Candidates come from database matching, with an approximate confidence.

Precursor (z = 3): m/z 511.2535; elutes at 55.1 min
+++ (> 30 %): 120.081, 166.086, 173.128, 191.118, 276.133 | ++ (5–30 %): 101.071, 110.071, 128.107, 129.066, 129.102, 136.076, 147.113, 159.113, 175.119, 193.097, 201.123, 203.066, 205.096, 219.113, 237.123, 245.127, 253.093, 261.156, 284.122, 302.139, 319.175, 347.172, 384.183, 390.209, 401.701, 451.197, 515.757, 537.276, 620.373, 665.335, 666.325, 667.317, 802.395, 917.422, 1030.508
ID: SLDSVLDHQFASGR
Assignment confidence: very strong
Chemical formula: C65H102N20O23; Error: -2.6 ppm; Explained intensity: 72%; Protein: 40S ribosomal protein S8 (PTTT1_LOCUS1845, A0A8J9SD94); Protein's organism: Phaeodactylum tricornutum
Fragment ions: 101.07 (immonium Q), 110.07 (immonium H), 120.08 (immonium F), 173.13 (a2), 175.12 (y1), 191.12 (internal FA-CO), 201.12 (b2), 203.07 (internal DS), 219.11 (internal FA), 253.09 (internal DH), 276.13 (internal QF), 319.18 (y3), 347.17 (internal QFA), 390.21 (y4), 401.70 (y7 2+), 515.76 (y9 2+), 537.28 (y5), 665.34 (y6), 666.33 (y12 2+), 802.40 (y7), 917.42 (y8), 1030.51 (y9)

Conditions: This sample is of Phaeodactylum tricornutum origin. Proteins were subjected to digestion with trypsin. Run on Q Exactive HF, fragmented with HCD.